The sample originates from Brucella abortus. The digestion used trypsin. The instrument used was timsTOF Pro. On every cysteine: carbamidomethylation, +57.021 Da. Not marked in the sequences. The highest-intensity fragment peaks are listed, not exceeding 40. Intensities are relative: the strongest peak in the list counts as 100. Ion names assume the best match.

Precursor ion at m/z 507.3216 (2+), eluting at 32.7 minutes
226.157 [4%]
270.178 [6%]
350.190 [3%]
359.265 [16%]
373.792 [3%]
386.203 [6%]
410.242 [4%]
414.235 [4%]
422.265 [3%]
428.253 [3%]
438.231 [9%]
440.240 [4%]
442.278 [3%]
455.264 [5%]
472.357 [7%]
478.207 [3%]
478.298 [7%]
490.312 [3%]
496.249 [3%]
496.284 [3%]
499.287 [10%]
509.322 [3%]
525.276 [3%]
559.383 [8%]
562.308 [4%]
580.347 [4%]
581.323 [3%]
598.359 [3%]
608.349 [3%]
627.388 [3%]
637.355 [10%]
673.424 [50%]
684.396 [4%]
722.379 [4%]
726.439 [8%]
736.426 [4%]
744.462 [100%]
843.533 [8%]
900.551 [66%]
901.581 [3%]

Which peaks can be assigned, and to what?
359.265 = y3, 472.357 = y4, 559.383 = y5, 673.424 = y6, 744.462 = y7, 843.533 = y8, 422.265 = y8++, 900.551 = y9, 270.178 = b3, 455.264 = b5, 726.439 = y7-H2O, 438.231 = b5-NH3, 525.276 = b6-NH3, 637.355 = b7-H2O, 386.203 = internal ANSI, 428.253 = internal NSIL

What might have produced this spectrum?
LGVANSILVK 0.99

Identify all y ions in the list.
y3, y4, y5, y6, y7, y8 and y9.

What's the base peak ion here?
The peak at m/z 744.462 is y7: the last 7 residues (ANSILVK), charge 1+.

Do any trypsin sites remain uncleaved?
None present.

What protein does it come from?
Enolase (eno, Q57D07), residues 327 to 336.